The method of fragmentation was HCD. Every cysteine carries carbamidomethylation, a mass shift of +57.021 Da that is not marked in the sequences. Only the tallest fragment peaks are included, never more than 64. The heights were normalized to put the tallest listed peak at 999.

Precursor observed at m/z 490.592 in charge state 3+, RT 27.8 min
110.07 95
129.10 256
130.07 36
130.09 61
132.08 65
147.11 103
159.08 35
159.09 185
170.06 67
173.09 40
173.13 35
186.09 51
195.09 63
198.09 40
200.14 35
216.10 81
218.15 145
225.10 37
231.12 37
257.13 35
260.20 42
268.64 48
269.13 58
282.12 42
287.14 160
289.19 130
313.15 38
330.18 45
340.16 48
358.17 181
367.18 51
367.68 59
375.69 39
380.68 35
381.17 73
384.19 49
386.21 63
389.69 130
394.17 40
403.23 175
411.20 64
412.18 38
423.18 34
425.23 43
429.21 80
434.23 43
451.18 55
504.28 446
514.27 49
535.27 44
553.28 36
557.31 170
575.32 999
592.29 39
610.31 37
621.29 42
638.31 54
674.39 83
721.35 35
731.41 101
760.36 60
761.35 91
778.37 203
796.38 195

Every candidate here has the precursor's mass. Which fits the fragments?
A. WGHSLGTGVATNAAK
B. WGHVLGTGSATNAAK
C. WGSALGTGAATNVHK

A = WGHSLGTGVATNAAK.

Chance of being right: 99%
Ion assignments: imm. H = 110.07 | y1-H2O = 129.10 | y1-NH3 = 130.09 | y1 = 147.11 | int. GT = 159.08 | imm. W = 159.09 | int. AT = 173.09 | int. NA = 186.09 | int. GH = 195.09 | int. TN-H2O = 198.09 | y2-H2O = 200.14 | int. TN = 216.10 | y2 = 218.15 | int. HS = 225.10 | int. NAA = 257.13 | int. ATN-H2O = 269.13 | int. GHS = 282.12 | int. ATN = 287.14 | y3 = 289.19 | int. ATNA = 358.17 | b3 = 381.17 | y4-NH3 = 386.21 | b8-H2O++ = 389.69 | y4 = 403.23 | y5 = 504.28 | y6-H2O = 557.31 | y6 = 575.32 | b6 = 638.31 | y7 = 674.39 | b7-H2O = 721.35 | y8 = 731.41 | b8-H2O = 778.37 | b8 = 796.38